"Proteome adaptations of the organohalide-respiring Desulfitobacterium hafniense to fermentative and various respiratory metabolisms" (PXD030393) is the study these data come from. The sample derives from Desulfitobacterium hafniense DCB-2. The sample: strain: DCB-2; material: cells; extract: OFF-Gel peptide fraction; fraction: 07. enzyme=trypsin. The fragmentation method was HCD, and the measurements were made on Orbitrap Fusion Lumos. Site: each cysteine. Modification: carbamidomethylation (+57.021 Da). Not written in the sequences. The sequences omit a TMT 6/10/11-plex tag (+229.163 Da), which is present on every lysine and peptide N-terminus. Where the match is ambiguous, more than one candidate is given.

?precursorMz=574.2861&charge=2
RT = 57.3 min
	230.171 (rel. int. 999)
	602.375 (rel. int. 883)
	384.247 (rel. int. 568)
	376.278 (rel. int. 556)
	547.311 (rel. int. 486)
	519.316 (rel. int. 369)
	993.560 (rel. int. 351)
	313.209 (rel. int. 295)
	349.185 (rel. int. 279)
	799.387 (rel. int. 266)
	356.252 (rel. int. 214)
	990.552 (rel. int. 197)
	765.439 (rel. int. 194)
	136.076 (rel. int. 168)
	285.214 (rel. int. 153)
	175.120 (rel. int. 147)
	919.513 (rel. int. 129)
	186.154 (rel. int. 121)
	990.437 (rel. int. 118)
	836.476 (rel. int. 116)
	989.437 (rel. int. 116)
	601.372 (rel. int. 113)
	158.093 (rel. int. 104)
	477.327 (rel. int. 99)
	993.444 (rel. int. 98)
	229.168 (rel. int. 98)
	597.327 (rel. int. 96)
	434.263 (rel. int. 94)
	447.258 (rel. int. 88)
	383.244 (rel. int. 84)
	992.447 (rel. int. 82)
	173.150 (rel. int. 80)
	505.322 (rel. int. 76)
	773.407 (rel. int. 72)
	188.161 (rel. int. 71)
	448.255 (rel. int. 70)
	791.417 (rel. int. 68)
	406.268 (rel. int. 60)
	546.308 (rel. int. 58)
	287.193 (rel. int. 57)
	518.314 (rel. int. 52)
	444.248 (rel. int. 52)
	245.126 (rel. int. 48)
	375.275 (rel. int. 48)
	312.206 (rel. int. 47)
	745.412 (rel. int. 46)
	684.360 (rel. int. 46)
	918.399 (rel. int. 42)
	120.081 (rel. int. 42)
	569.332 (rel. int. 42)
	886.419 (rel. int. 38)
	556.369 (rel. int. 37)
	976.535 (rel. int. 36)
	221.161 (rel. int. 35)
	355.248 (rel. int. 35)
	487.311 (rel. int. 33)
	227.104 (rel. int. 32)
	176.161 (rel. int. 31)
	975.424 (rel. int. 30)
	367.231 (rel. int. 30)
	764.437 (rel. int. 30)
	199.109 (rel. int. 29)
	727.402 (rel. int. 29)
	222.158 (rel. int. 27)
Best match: GFYSDSSR
Est. probability: 0.99
Modified residues: only the fixed ones | Chemical formula: C47[13C]4H75N12[15N]O17 | Matched intensity: 27% | Cleavages seen: 7 of 7 | Protein match: Methionine aminopeptidase (map, B8FQ36) | Protein positions: 144-151 | Species: Desulfitobacterium hafniense | Neutral mass: 1146.558 Da
Peak assignments:
120.08: Imm-F
136.08: Imm-Y
158.09: y1-NH3
175.12: y1
230.17: cleaved tag
245.13: y2-NH3
287.19: b1
349.19: y3
406.27: a2
434.26: b2
569.33: a3
597.33: b3
684.36: b4
799.39: b5
886.42: b6